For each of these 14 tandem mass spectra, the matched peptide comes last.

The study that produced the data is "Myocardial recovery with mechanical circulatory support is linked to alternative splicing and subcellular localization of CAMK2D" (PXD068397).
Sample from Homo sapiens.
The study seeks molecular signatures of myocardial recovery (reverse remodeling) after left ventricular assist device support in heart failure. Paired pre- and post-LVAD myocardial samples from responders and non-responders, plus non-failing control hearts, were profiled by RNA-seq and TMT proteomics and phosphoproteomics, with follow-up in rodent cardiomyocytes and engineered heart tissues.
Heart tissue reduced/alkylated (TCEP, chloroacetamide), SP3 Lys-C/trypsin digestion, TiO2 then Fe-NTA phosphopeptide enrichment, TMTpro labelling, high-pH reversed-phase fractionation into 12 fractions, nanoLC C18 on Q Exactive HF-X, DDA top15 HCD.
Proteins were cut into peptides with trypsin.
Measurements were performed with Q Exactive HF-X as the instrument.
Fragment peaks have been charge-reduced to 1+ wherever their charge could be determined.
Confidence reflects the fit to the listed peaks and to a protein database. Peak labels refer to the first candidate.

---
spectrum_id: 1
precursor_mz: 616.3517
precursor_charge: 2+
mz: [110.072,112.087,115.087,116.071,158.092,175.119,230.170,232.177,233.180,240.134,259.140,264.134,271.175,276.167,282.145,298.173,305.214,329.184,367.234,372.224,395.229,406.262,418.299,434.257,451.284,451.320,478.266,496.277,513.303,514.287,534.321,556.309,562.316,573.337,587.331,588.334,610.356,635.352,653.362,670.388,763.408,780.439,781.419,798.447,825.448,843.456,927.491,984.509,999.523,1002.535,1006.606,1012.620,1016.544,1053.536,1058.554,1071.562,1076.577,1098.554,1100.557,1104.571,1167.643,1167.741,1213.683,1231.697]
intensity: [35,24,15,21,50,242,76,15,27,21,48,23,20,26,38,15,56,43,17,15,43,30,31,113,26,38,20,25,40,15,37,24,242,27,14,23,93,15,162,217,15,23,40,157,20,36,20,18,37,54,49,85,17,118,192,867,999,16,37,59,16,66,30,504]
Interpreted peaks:
  175.119 y1 +R
  276.167 y2 +T
  573.337 y5 +PSL
  670.388 y6 +P
  798.447 y7 +Q
  434.257 b1 +[TMTpro]-E
  562.316 b2 +Q
  843.456 b5 +PPS
  158.092 y1-NH3
  259.140 y2-NH3
  372.224 y3-NH3
  556.309 y5-NH3
  653.362 y6-NH3
  780.439 y7-H2O
  781.419 y7-NH3
  825.448 b5-H2O
  406.262 a1
  534.321 a2
  1231.697 precursor
  264.134 int PPS-H2O
  282.145 int PPS
  395.229 int PPSL
  496.277 int PPSLT
  112.087 imm. R-NH3
  305.214 intact tag
ID: [TMTpro]-EQPPSLTR - 99%

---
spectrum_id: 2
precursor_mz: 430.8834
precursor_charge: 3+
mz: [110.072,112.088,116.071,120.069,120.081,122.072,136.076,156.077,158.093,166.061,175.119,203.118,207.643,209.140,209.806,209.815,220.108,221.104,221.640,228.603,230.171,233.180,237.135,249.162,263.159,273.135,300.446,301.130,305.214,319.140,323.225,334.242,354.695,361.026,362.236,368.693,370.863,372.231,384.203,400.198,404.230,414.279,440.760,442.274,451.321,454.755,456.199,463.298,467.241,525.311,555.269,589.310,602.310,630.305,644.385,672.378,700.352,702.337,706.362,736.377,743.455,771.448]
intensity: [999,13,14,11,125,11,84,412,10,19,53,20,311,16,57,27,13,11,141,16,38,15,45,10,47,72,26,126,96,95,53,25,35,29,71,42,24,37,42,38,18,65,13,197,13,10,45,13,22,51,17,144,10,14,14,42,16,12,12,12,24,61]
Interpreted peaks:
  156.077 y1 +H
  319.140 y2 +Y
  456.199 y3 +H
  228.603 y3++
  555.269 y4 +V
  702.337 y5 +F
  442.274 b1 +[TMTpro]-H
  221.640 b1++
  589.310 b2 +M[Oxidation]
  736.377 b3 +F
  368.693 b3++
  301.130 y2-H2O
  525.311 b2-CH4SO
  672.378 b3-CH4SO
  771.448 b4-CH4SO
  414.279 a1
  209.140 int VH-CO
  237.135 int VH
  384.203 int FVH
  400.198 int VHY
  110.072 imm. H
  120.081 imm. F
  136.076 imm. Y
  305.214 intact tag
ID: [TMTpro]-HM[Oxidation]FVHYH - 99%

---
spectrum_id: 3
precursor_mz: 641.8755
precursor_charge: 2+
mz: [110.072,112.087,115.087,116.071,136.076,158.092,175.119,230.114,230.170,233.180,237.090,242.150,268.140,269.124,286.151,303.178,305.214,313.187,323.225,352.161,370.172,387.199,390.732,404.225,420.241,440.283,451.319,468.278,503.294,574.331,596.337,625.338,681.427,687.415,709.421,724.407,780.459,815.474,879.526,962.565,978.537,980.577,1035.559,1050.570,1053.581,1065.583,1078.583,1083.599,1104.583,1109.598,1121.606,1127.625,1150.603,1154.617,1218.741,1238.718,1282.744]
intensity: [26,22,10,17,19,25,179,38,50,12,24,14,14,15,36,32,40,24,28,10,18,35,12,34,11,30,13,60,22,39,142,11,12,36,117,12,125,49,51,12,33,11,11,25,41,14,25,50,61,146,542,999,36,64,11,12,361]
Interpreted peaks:
  175.119 y1 +R
  303.178 y2 +Q
  404.225 y3 +T
  503.294 y4 +V
  574.331 y5 +A
  687.415 y6 +L
  815.474 y7 +Q
  468.278 b1 +[TMTpro]-Y
  596.337 b2 +Q
  709.421 b3 +L
  780.459 b4 +A
  879.526 b5 +V
  980.577 b6 +T
  158.092 y1-NH3
  286.151 y2-NH3
  387.199 y3-NH3
  962.565 b6-H2O
  440.283 a1
  681.427 a3
  1282.744 precursor
  313.187 int QLA
  112.087 imm. R-NH3
  136.076 imm. Y
  305.214 intact tag
ID: [TMTpro]-YQLAVTQR - 99%

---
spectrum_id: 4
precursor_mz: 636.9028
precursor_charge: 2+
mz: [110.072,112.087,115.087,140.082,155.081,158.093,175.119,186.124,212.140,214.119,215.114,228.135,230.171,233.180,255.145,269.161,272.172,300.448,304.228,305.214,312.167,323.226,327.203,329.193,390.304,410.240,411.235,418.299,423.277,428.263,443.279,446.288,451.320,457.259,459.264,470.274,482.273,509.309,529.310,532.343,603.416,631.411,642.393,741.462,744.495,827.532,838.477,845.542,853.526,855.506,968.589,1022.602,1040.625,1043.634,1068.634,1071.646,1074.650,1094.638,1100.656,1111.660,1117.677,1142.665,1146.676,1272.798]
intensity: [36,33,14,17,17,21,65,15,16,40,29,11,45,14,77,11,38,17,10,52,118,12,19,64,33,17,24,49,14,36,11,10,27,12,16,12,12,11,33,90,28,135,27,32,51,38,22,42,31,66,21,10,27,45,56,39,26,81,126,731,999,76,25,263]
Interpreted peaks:
  175.119 y1 +R
  272.172 y2 +P
  329.193 y3 +G
  428.263 y4 +V
  529.310 y5 +T
  642.393 y6 +I
  741.462 y7 +V
  855.506 y8 +N
  418.299 b1 +[TMTpro]-L
  532.343 b2 +N
  631.411 b3 +V
  744.495 b4 +I
  845.542 b5 +T
  158.093 y1-NH3
  255.145 y2-NH3
  312.167 y3-NH3
  411.235 y4-NH3
  838.477 y8-NH3
  827.532 b5-H2O
  390.304 a1
  603.416 a3
  1272.798 precursor
  327.203 int NVI
  112.087 imm. R-NH3
  305.214 intact tag
ID: [TMTpro]-LNVITVGPR - 99%

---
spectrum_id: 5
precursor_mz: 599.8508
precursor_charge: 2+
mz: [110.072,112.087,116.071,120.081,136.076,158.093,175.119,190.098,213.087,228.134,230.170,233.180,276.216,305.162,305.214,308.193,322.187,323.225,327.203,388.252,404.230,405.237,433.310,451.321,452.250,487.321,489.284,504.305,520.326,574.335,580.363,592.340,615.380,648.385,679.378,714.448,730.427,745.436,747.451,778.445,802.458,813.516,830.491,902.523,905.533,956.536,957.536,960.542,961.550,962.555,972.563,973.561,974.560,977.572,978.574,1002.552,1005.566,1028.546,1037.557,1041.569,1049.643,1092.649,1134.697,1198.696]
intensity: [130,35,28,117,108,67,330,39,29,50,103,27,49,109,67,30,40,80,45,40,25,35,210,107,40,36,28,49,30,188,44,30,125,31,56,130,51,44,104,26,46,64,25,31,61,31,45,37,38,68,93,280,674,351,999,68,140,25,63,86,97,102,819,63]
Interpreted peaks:
  175.119 y1 +R
  322.187 y2 +F
  520.326 y4 +VV
  648.385 y5 +Q
  747.451 y6 +V
  452.250 b1 +[TMTpro]-M[Oxidation]
  679.378 b3 +VQ
  778.445 b4 +V
  158.093 y1-NH3
  305.162 y2-NH3
  404.230 y3-NH3
  730.427 y6-NH3
  487.321 b2-CH4SO
  615.380 b3-CH4SO
  714.448 b4-CH4SO
  813.516 b5-CH4SO
  1198.696 precursor
  112.087 imm. R-NH3
  120.081 imm. F
  305.214 intact tag
ID: [TMTpro]-M[Oxidation]VQVVFR - 90%

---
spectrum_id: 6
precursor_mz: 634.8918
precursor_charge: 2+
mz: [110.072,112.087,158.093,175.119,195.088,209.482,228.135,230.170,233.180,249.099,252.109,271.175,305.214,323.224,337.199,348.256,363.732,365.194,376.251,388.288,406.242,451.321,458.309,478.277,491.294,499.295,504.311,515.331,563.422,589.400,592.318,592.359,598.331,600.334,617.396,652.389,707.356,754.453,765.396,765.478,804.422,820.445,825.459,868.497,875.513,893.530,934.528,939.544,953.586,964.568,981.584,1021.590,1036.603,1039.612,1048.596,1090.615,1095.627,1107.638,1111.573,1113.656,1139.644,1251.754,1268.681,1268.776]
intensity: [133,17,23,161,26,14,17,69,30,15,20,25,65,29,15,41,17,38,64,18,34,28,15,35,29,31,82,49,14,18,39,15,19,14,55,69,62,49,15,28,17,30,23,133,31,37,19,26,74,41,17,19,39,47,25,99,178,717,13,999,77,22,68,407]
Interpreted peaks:
  175.119 y1 +R
  458.309 y4 +GIL
  515.331 y5 +G
  652.389 y6 +H
  765.478 y7 +I
  893.530 y8 +Q
  376.251 b1 +[TMTpro]-A
  504.311 b2 +Q
  617.396 b3 +I
  754.453 b4 +H
  406.242 b5++ +G
  868.497 b6 +G
  981.584 b7 +I
  491.294 b7++
  158.093 y1-NH3
  271.175 y2-NH3
  348.256 a1
  589.400 a3
  953.586 a7
  1268.776 precursor
  228.135 int GGI
  252.109 int HGG
  365.194 int IHGG
  110.072 imm. H
  112.087 imm. R-NH3
  305.214 intact tag
ID: [TMTpro]-AQIHGGILR - 99%

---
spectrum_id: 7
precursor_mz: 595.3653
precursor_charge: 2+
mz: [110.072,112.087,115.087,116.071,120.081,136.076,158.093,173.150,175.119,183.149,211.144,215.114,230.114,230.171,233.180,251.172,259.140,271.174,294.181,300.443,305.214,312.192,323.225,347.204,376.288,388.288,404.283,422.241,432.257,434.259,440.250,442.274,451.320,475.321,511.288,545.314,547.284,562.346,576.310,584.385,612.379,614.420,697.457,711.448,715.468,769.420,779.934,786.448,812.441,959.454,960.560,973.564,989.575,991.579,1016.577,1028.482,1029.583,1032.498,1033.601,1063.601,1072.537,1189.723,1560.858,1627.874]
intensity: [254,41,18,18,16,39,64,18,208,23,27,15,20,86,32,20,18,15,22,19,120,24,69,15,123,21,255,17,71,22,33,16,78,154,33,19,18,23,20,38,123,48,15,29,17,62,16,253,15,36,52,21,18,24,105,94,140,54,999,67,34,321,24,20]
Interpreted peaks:
  175.119 y1 +R
  347.204 y3 +AT
  576.310 y5 +TQ
  786.448 y7 +PL
  404.283 b1 +[TMTpro]-V
  614.420 b3 +PL
  715.468 b4 +T
  158.093 y1-NH3
  259.140 y2-NH3
  769.420 y7-NH3
  697.457 b4-H2O
  376.288 a1
  1189.723 precursor
  294.181 int PLT-H2O
  312.192 int PLT
  440.250 int PLTQ
  511.288 int PLTQA
  112.087 imm. R-NH3
  305.214 intact tag
ID: [TMTpro]-VPLTQATR - 95%

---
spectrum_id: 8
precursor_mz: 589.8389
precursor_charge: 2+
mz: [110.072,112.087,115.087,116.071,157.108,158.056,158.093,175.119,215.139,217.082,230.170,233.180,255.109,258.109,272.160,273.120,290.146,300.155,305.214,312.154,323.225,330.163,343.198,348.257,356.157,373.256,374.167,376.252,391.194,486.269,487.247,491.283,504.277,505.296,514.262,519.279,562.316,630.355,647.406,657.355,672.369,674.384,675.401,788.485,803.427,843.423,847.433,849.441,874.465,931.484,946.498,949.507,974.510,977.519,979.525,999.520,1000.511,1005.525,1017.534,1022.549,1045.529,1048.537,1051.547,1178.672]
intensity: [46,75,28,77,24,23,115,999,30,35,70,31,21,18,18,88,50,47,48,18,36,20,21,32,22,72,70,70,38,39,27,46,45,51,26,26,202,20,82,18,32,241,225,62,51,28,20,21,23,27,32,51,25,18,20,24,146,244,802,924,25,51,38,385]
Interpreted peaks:
  175.119 y1 +R
  290.146 y2 +D
  391.194 y3 +T
  504.277 y4 +L
  674.384 y6 +GI
  803.427 y7 +E
  376.252 b1 +[TMTpro]-A
  505.296 b2 +E
  562.316 b3 +G
  675.401 b4 +I
  788.485 b5 +L
  157.108 y1-H2O
  158.093 y1-NH3
  273.120 y2-NH3
  374.167 y3-NH3
  486.269 y4-H2O
  487.247 y4-NH3
  657.355 y6-NH3
  348.257 a1
  647.406 a4
  1178.672 precursor
  300.155 int EGI
  112.087 imm. R-NH3
  305.214 intact tag
ID: [TMTpro]-AEGILTDR - 99%

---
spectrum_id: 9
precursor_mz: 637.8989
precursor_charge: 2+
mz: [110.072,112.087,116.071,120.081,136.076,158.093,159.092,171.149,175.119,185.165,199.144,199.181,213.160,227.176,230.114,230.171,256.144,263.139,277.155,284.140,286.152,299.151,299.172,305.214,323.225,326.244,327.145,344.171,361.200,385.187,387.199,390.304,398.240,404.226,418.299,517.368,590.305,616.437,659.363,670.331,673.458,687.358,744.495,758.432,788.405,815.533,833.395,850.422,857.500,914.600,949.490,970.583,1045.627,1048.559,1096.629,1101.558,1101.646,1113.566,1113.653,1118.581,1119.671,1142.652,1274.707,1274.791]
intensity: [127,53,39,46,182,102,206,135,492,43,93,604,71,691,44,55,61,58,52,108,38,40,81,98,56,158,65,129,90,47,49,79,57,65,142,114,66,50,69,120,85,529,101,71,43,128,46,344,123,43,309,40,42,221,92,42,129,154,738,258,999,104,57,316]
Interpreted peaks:
  175.119 y1 +R
  361.200 y2 +W
  659.363 y6
  758.432 y7 +V
  857.500 y8 +V
  418.299 b1 +[TMTpro]-L
  517.368 b2 +V
  616.437 b3 +V
  673.458 b4 +G
  744.495 b5 +A
  815.533 b6 +A
  914.600 b7 +V
  158.093 y1-NH3
  344.171 y2-NH3
  390.304 a1
  1274.791 precursor
  299.172 int VGAA
  112.087 imm. R-NH3
  159.092 imm. W
  305.214 intact tag
ID: [TMTpro]-LVVGAAVWR - 99%

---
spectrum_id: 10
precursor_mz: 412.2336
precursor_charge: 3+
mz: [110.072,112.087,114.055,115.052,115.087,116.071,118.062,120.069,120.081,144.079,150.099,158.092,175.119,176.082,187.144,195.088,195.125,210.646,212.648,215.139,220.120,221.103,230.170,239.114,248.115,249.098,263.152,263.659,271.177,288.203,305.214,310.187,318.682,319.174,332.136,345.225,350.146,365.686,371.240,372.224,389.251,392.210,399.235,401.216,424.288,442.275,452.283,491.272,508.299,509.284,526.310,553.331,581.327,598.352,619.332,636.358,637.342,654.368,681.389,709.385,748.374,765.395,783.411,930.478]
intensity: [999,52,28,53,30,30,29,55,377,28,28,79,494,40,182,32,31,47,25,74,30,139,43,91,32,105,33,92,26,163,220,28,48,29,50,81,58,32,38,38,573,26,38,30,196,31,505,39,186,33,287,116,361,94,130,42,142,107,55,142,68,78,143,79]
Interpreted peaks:
  175.119 y1 +R
  288.203 y2 +I
  389.251 y3 +T
  526.310 y4 +H
  263.659 y4++
  654.368 y5 +Q
  783.411 y6 +E
  392.210 y6++
  452.283 b1 +[TMTpro]-F
  581.327 b2 +E
  709.385 b3 +Q
  158.092 y1-NH3
  271.177 y2-NH3
  371.240 y3-H2O
  372.224 y3-NH3
  508.299 y4-H2O
  509.284 y4-NH3
  636.358 y5-H2O
  637.342 y5-NH3
  318.682 y5-H2O++
  319.174 y5-NH3++
  765.395 y6-H2O
  424.288 a1
  553.331 a2
  681.389 a3
  187.144 int TI-CO
  215.139 int TI
  221.103 int HT-H2O
  239.114 int HT
  110.072 imm. H
  112.087 imm. R-NH3
  120.081 imm. F
  305.214 intact tag
ID: [TMTpro]-FEQHTIR - 99%

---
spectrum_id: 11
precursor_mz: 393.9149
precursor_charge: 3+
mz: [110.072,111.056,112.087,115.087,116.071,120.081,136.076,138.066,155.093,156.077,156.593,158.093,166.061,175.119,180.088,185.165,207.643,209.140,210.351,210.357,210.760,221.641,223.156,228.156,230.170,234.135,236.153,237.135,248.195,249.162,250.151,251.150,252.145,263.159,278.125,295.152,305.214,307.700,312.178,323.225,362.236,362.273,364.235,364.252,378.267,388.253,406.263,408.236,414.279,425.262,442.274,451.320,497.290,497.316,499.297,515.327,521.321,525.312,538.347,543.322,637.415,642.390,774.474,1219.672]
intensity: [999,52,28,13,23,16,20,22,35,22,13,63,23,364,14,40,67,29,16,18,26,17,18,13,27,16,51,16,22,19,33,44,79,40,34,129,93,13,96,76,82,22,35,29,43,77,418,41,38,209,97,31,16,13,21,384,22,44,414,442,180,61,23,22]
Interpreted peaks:
  175.119 y1 +R
  312.178 y2 +H
  156.593 y2++
  425.262 y3 +L
  538.347 y4 +L
  637.415 y5 +V
  774.474 y6 +H
  406.263 b1 +[TMTpro]-T
  543.322 b2 +H
  642.390 b3 +V
  158.093 y1-NH3
  295.152 y2-NH3
  408.236 y3-NH3
  521.321 y4-NH3
  525.312 b2-H2O
  263.159 b2-H2O++
  378.267 a1
  515.327 a2
  209.140 int HV-CO
  223.156 int LH-CO
  237.135 int HV
  251.150 int LH
  364.235 int LLH
  110.072 imm. H
  112.087 imm. R-NH3
  305.214 intact tag
ID: [TMTpro]-THVLLHR - 99%

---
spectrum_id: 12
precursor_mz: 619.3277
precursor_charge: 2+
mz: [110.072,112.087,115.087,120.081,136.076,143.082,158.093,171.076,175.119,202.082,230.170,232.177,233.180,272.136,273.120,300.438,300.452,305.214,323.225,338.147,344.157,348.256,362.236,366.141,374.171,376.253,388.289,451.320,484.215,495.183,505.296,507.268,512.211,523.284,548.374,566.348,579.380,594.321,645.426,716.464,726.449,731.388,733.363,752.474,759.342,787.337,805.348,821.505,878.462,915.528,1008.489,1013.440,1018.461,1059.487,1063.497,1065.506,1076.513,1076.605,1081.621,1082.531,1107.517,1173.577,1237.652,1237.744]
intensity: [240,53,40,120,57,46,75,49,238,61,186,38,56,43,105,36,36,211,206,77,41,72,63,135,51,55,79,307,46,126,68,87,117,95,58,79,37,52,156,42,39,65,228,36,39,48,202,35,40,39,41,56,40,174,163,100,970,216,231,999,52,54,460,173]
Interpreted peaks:
  175.119 y1 +R
  507.268 y5
  733.363 y7 +PE
  376.253 b1 +[TMTpro]-A
  505.296 b2 +E
  731.388 b4 +PE
  878.462 b5 +F
  158.093 y1-NH3
  272.136 y3-NH3
  348.256 a1
  1237.652 precursor
  112.087 imm. R-NH3
  120.081 imm. F
  305.214 intact tag
ID: [TMTpro]-AEPEFAGGR - 90%

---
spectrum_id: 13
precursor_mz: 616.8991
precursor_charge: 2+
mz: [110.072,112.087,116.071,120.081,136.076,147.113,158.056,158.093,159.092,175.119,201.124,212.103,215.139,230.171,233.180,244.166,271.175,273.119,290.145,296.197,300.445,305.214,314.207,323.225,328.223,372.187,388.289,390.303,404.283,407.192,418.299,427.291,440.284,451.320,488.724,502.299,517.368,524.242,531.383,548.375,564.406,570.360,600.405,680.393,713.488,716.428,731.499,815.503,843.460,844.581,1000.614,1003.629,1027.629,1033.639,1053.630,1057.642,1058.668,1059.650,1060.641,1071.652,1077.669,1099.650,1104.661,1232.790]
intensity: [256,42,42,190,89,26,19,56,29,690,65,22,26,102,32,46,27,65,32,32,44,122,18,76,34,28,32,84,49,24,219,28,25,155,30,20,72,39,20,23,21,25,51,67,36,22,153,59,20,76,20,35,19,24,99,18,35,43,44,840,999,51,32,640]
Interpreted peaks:
  175.119 y1 +R
  290.145 y2 +D
  502.299 y4 +LV
  716.428 y6 +TL
  815.503 y7 +V
  418.299 b1 +[TMTpro]-L
  517.368 b2 +V
  731.499 b4 +TL
  844.581 b5 +L
  1058.668 b7 +VD
  158.093 y1-NH3
  273.119 y2-NH3
  372.187 y3-NH3
  600.405 b3-H2O
  713.488 b4-H2O
  390.303 a1
  1232.790 precursor
  296.197 int VTL-H2O
  314.207 int VTL
  328.223 int TLL
  427.291 int VTLL
  112.087 imm. R-NH3
  305.214 intact tag
ID: [TMTpro]-LVTLLVDR - 98%

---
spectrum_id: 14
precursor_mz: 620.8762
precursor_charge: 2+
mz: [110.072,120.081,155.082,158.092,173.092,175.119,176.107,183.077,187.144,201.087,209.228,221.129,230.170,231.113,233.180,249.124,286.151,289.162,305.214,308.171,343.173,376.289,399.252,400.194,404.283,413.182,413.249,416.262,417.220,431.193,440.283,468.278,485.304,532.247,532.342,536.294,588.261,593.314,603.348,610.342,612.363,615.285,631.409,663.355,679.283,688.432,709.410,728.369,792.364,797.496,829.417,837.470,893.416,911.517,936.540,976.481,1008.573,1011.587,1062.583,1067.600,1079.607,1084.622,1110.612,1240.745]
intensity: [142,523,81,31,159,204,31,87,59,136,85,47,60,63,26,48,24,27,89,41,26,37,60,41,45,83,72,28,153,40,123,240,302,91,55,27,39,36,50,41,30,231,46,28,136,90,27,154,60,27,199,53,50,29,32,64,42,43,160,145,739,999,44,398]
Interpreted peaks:
  175.119 y1 +R
  416.262 y3 +LQ
  610.342 y5 +GH
  709.410 y6 +V
  837.470 y7 +Q
  404.283 b1 +[TMTpro]-V
  532.342 b2 +Q
  631.409 b3 +V
  688.432 b4 +G
  413.249 b5++ +H
  158.092 y1-NH3
  286.151 y2-NH3
  536.294 y4-NH3
  593.314 y5-NH3
  376.289 a1
  612.363 precursor-NH3++
  1240.745 precursor
  110.072 imm. H
  305.214 intact tag
ID: [TMTpro]-VQVGHLQR - 90%